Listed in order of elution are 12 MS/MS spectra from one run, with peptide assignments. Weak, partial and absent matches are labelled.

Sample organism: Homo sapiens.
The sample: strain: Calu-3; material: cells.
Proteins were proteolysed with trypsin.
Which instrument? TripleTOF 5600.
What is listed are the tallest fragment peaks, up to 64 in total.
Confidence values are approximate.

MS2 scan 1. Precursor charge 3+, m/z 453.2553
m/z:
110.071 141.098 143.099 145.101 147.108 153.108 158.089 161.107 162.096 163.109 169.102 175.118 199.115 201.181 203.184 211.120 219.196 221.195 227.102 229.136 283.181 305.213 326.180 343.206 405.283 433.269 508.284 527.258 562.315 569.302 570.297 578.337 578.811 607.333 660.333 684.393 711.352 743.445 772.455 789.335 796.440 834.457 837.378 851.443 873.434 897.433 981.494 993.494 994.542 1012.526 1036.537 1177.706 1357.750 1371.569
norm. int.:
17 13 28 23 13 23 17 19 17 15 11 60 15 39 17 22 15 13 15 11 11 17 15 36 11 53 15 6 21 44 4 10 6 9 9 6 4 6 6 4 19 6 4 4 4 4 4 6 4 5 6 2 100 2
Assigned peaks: y1 +R (175.12), y3 +PA (343.21), y5 +PE (569.30), y7 +AR (796.44), b1 +(itraq8)-Q (433.27), b2 +E (562.32), b6^2+ (508.28), y1-NH3 (158.09), y3-NH3 (326.18), a1 (405.28), precursor (1357.75), whole tag (305.21)
Proposed sequence: (itraq8)-QEARPEPAR [confident, 98%]
Elemental formula: C50[13C]7H96N19[15N]O18 | Mass error: +1.8 ppm

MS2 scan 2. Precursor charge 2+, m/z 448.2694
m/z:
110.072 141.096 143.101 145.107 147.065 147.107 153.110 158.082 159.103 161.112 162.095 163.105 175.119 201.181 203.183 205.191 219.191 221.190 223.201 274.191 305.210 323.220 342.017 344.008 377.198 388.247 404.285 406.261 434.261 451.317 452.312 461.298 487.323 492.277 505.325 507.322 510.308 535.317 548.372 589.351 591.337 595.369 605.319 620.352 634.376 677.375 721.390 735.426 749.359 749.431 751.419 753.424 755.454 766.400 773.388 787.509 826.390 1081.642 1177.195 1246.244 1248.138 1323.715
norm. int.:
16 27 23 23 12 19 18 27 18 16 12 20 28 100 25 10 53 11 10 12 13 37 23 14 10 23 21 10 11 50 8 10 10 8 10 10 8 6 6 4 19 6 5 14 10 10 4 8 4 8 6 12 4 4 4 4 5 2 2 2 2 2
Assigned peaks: no assignments
Proposed sequence: no reliable match

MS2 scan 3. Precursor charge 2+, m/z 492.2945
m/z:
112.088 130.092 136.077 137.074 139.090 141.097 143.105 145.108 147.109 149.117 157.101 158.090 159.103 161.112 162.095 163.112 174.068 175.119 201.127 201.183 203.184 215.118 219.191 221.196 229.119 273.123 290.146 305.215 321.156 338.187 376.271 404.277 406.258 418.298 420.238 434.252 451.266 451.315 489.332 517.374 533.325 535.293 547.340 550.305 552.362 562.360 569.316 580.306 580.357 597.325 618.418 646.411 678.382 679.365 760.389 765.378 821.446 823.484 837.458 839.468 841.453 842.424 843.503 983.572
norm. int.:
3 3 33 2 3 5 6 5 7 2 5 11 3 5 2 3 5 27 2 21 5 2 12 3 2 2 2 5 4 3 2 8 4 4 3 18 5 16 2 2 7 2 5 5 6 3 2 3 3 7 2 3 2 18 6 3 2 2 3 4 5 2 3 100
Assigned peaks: no assignments
Proposed sequence: unassigned

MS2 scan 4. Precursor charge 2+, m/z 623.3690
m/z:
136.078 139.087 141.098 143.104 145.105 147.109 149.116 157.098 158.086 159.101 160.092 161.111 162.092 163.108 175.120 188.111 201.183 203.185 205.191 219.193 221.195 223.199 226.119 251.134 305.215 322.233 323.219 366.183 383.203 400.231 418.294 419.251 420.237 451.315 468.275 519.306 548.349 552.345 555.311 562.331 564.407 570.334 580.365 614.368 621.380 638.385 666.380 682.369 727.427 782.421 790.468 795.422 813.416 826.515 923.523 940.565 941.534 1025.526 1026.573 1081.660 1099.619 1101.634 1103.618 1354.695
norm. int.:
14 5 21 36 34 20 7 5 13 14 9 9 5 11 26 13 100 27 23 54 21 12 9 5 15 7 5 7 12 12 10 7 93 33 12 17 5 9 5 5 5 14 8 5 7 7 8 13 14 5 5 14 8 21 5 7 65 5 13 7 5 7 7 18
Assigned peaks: no assignments
Proposed sequence: unassigned

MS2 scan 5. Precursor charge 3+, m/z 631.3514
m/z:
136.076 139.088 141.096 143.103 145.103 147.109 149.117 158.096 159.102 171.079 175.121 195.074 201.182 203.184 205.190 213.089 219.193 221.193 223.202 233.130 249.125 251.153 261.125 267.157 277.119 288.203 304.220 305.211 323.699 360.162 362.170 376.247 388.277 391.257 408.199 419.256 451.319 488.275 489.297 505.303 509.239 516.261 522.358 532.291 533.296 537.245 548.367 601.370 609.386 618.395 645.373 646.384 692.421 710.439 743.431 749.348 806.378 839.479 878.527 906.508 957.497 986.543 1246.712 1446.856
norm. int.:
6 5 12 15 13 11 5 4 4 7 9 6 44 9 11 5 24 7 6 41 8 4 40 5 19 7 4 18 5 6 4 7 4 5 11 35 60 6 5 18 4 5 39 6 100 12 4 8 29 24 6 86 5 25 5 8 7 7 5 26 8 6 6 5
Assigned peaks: y1 +K(itraq8) (451.32), y2 +A (522.36), y3 +S (609.39), y4 +T (710.44), y5 +E (839.48), y6 +F (986.54), b1 +(itraq8)-N (419.26), b2 +N (533.30), b3 +I (646.38), b4 +P (743.43), b5 +Y (906.51), y4-H2O (692.42), a1 (391.26), a2 (505.30), a3 (618.40), internal PY-CO (233.13), internal FE-CO (249.13), internal PY (261.13), internal FE (277.12), Imm-Y (136.08), whole tag (305.21)
Proposed sequence: (itraq8)-NNIPYFETSAK(itraq8) [confident, 99%]
Elemental formula: C72[13C]14H134N20[15N]2O25 | Mass error: +1.2 ppm

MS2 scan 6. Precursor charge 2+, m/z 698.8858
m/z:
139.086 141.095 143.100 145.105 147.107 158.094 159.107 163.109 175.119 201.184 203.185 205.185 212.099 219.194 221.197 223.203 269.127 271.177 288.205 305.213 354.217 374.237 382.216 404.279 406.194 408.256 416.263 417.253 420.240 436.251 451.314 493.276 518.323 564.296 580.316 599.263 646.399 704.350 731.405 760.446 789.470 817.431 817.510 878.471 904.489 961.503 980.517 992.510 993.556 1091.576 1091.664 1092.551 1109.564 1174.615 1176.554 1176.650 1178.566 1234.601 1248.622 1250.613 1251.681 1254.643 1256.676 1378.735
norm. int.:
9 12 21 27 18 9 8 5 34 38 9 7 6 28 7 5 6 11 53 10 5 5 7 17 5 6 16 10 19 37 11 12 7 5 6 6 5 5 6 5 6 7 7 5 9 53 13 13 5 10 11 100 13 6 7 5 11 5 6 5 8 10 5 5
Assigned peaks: y1 +R (175.12), y2 +L (288.21), y3 +E (417.25), y4 +Y (580.32), y7 +PNI (904.49), y8 +G (961.50), b1 +(itraq8)-M (436.25), b2 +G (493.28), b6 (980.52), b7 +E (1109.56), y1-NH3 (158.09), y2-NH3 (271.18), b7-NH3 (1092.55), a1 (408.26), internal GPN (269.13), whole tag (305.21)
Proposed sequence: (itraq8)-MGPNIYELR [probable, 90%]
Elemental formula: C55[13C]7H101N16[15N]O17S | Mass error: +6.0 ppm

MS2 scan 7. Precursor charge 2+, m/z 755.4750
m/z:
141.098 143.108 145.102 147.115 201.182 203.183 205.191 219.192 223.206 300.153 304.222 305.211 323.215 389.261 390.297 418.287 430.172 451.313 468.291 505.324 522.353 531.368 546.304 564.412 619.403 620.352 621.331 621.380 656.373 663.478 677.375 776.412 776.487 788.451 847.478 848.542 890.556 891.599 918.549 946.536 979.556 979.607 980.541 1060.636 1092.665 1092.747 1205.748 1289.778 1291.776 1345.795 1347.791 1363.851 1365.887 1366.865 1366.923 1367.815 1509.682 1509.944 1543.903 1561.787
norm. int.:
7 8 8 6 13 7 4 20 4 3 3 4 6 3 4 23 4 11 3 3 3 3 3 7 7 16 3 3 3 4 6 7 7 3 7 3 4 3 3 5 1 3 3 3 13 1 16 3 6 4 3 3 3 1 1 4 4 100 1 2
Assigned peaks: y1 +K(itraq8) (451.31), y2 +L (564.41), y3 +V (663.48), y8 (1092.67), b1 +(itraq8)-L (418.29), b2 +S (505.32), b3 +D (620.35), b4 +G (677.38), b6 +VA (847.48), b7 +V (946.54), a1 (390.30), a7 (918.55), precursor (1509.94), whole tag (305.21)
Proposed sequence: (itraq8)-LSDGVAVLK(itraq8) [confident, 99%]
Elemental formula: C54[13C]14H120N16[15N]2O19 | Mass error: -2.2 ppm

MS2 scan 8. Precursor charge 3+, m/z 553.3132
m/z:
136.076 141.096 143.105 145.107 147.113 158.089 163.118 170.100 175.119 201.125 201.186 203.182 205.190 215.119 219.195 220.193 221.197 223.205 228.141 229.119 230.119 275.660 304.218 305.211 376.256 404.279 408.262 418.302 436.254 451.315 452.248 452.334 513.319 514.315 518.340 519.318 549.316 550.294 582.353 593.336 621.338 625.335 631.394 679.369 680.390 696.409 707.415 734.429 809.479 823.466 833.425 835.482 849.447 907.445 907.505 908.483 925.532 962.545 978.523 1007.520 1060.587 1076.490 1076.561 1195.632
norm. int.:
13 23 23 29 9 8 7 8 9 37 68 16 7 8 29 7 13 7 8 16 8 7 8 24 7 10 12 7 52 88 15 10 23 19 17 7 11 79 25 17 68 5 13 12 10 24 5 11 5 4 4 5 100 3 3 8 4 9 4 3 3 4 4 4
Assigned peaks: y1 +K(itraq8) (451.32), y2 +M (582.35), y3 +N (696.41), y4 +L (809.48), b1 +(itraq8)-M (436.25), b2 +N (550.29), b3 +A (621.34), b4 +L (734.43), b5 +D (849.45), b6 +L (962.55), b7 +N (1076.56), y3-NH3 (679.37), a1 (408.26), a3 (593.34), internal LD-CO (201.13), internal LD (229.12), whole tag (305.21)
Proposed sequence: (itraq8)-MNALDLNMK(itraq8) [confident, 99%]
Elemental formula: C57[13C]14H124N18[15N]2O20S2 | Mass error: +1.5 ppm

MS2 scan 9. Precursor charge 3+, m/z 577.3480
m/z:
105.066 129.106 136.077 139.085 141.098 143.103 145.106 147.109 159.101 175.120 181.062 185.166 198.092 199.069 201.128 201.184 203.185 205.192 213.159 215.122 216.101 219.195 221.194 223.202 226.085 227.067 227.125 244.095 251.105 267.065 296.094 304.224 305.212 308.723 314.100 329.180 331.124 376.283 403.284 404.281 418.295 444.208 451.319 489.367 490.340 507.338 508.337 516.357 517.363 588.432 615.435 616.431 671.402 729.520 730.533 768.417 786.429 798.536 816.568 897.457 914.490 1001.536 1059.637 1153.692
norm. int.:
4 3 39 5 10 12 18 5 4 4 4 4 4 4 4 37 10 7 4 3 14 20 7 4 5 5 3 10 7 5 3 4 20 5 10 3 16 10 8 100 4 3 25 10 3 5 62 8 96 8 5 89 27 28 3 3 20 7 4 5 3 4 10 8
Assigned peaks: y1 +K(itraq8) (451.32), y2 +G (508.34), y3 +Y (671.40), y4 +D (786.43), y5 +Q (914.49), y6 +S (1001.54), b1 +(itraq8)-V (404.28), b2 +L (517.36), b3 +V (616.43), b4 +L (729.52), b7 +SQD (1059.64), y4-H2O (768.42), y5-NH3 (897.46), b5-H2O (798.54), a1 (376.28), a2 (489.37), a3 (588.43), internal LV-CO (185.17), internal LV (213.16), internal LSQ (329.18), internal SQD (331.12), internal LSQD (444.21), Imm-Y (136.08), whole tag (305.21)
Proposed sequence: (itraq8)-VLVLSQDYGK(itraq8) [confident, 99%]
Elemental formula: C65[13C]14H132N18[15N]2O22 | Mass error: -0.8 ppm

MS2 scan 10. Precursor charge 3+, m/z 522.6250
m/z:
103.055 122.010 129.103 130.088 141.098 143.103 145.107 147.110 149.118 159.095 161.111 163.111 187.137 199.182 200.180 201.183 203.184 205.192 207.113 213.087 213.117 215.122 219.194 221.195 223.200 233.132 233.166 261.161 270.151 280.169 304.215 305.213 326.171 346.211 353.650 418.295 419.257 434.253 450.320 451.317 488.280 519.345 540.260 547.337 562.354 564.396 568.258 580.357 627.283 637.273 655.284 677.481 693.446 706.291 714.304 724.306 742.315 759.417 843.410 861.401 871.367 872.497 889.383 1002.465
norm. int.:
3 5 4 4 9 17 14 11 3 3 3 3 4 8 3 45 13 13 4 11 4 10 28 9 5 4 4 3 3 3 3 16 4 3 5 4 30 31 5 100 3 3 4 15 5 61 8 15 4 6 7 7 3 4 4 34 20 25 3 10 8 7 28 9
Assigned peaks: y1 +K(itraq8) (451.32), y2 +I (564.40), y3 +L (677.48), b1 +(itraq8)-N (419.26), b2 +C(mmts) (568.26), b3 +S (655.28), b4 +S (742.32), b5 +F (889.38), b6 +L (1002.47), b3-H2O (637.27), b4-H2O (724.31), b5-H2O (871.37), a2 (540.26), a3 (627.28), internal FL-CO (233.17), internal FL (261.16), whole tag (305.21)
Proposed sequence: (itraq8)-NC(mmts)SSFLIK(itraq8) [confident, 99%]
Elemental formula: C55[13C]14H116N16[15N]2O18S2 | Mass error: -2.2 ppm

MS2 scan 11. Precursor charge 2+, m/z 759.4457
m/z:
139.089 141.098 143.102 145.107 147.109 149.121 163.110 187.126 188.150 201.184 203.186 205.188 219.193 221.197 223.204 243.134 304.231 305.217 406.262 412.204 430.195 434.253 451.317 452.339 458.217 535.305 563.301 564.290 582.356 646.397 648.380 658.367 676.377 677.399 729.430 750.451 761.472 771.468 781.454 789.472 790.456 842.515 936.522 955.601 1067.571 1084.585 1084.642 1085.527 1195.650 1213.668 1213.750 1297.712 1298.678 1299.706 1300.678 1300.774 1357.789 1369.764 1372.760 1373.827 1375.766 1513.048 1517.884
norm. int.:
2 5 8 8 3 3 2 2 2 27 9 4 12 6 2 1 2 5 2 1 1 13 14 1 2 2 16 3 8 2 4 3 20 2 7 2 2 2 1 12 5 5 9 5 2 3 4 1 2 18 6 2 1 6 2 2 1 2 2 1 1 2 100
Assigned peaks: y1 +K(itraq8) (451.32), y2 +M (582.36), y3 +F (729.43), y4 +L (842.52), y5 +L (955.60), y6 +E (1084.64), b1 +(itraq8)-E (434.25), b2 +E (563.30), b3 +L (676.38), b4 +L (789.47), b5 +F (936.52), b6 +M (1067.57), b3-H2O (658.37), b4-H2O (771.47), a1 (406.26), a2 (535.31), a3 (648.38), a4 (761.47), precursor-H2O^2+ (750.45), precursor (1517.88)
Proposed sequence: (itraq8)-EELLFMK(itraq8) [confident, 99%]
Elemental formula: C56[13C]14H116N14[15N]2O18S | Mass error: -1.1 ppm

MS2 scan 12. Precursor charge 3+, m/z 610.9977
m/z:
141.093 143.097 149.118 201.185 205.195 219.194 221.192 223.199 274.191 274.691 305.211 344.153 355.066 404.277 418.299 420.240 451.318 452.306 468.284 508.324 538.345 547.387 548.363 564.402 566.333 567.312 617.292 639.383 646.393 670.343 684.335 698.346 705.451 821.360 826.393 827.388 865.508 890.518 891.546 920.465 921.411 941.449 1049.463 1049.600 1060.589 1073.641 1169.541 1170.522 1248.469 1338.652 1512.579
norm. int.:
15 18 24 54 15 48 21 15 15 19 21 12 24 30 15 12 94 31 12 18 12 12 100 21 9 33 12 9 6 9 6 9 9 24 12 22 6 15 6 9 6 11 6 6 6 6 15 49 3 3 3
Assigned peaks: y1 +K(itraq8) (451.32), y2 +P (548.36), y2^2+ (274.69), b2 +(itraq8)-FD (567.31), b3 +M (698.35), b4 +E (827.39), b7 +LDD (1170.52), a3 (670.34), whole tag (305.21)
Proposed sequence: (itraq8)-FDMELDDLPK(itraq8) [confident, 99%]
Elemental formula: C68[13C]14H131N17[15N]2O25S | Mass error: +1.0 ppm